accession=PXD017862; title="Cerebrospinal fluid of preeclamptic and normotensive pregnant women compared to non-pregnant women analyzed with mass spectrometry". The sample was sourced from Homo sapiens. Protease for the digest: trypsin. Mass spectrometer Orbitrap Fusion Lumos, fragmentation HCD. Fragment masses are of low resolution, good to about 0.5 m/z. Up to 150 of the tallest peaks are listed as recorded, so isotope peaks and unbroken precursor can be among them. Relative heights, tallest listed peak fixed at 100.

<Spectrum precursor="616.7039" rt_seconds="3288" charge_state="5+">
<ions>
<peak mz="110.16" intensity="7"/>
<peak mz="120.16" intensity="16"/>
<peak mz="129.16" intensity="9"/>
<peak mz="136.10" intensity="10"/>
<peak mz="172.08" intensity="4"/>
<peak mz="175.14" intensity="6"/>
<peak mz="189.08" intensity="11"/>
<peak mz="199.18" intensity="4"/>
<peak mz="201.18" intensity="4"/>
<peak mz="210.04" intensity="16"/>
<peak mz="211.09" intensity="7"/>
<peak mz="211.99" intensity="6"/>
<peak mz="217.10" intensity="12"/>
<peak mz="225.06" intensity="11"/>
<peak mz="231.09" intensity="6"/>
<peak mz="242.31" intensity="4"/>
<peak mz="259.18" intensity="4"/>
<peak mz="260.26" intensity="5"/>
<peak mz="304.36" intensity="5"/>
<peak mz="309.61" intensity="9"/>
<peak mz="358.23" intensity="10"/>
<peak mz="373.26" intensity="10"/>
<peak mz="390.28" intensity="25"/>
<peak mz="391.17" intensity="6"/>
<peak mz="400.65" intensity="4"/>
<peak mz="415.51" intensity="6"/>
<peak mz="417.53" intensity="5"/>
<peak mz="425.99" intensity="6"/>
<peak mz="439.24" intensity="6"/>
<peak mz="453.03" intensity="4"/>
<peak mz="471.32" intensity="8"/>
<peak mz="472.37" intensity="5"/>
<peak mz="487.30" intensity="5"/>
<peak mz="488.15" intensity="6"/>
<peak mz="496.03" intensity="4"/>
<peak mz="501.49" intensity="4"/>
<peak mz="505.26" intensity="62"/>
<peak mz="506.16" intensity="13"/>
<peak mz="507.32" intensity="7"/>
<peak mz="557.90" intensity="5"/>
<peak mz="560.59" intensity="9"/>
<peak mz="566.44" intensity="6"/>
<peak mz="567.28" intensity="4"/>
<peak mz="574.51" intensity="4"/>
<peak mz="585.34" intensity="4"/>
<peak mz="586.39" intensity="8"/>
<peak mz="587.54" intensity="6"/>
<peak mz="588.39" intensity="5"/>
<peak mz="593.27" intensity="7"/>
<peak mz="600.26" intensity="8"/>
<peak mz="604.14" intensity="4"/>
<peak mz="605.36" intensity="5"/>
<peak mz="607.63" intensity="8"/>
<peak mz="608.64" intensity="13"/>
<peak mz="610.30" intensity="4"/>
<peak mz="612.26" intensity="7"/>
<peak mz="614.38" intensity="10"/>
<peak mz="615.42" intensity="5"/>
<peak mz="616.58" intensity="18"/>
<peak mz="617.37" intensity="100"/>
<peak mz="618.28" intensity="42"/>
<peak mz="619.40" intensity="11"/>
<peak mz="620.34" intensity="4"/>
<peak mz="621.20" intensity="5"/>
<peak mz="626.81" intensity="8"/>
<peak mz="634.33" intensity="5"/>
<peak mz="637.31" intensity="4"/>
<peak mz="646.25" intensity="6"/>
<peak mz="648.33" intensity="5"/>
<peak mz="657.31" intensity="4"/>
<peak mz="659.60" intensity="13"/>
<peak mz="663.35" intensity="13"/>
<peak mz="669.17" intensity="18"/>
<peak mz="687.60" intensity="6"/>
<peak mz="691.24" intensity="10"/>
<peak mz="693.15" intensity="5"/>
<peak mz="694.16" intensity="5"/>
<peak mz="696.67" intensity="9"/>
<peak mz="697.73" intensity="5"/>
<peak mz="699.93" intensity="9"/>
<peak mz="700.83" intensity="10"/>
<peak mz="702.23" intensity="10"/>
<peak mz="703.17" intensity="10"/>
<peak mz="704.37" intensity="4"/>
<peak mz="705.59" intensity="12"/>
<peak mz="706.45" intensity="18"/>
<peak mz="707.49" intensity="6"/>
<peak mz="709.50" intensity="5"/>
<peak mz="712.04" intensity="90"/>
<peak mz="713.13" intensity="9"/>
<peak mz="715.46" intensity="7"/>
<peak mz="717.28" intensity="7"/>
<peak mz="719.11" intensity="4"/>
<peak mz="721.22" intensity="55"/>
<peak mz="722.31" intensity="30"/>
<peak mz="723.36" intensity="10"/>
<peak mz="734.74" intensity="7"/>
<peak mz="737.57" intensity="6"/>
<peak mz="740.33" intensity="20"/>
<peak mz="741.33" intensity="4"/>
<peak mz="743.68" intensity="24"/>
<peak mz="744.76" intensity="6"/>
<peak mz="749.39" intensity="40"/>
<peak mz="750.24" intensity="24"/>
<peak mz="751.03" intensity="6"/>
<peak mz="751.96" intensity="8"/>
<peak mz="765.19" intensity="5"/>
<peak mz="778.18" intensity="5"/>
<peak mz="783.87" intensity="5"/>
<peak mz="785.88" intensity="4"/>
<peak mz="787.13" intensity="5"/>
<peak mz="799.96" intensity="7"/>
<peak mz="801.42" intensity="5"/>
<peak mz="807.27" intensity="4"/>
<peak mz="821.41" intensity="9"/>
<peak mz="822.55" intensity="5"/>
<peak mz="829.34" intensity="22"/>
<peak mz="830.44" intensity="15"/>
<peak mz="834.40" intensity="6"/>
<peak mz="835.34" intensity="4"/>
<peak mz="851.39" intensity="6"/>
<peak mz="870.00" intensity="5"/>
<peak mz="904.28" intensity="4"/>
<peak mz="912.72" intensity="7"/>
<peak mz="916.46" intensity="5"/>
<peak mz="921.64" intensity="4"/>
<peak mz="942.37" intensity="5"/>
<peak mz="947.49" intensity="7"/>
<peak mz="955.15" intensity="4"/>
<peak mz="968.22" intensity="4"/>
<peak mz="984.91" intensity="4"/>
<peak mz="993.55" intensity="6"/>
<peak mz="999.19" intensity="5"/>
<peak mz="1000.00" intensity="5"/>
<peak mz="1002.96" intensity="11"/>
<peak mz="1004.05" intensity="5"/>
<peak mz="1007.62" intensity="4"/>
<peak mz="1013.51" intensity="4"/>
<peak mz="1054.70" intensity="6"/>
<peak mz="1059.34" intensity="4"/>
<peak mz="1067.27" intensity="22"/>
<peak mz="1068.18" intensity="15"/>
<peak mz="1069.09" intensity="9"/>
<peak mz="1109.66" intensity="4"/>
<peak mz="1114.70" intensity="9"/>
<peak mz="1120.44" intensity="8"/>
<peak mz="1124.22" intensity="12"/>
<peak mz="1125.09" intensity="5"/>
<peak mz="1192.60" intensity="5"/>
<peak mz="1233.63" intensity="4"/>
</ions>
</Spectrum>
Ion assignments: y1 +R at 175.14, y3 +NT at 390.28, y4 +D at 505.26, y5^2 +L at 309.61, y6 +C at 721.22, y7 +L at 834.40, y8 +L at 947.49, b2 +HS at 225.06, b4 +TI at 439.24, b5 +F at 586.39, b6 +E at 715.46, b6^2 at 358.23, b7 +N at 829.34, b8 +L at 942.37, b9 +A at 1013.51, b17^2 at 1002.96, b18^2 +E at 1067.27, b18^3 at 712.04, b19^3 +L at 749.39, y5-H2O at 600.26, b19-H2O^2 at 1114.70, imm. F at 120.16, imm. Y at 136.10, y3 isotope at 391.17, y4 isotope at 506.16, y6 isotope at 722.31, b7 isotope at 830.44, y7 isotope at 835.34
Top candidate: HSTIFENLANKADRDQYELLCLDNTR
Chance of being right: 0.99
Modifications: none
Theoretical neutral mass: 3078.4829 Da
Precursor mass error: +0.1 ppm
Explained intensity: 34%
Measured neutral mass: 3078.483 Da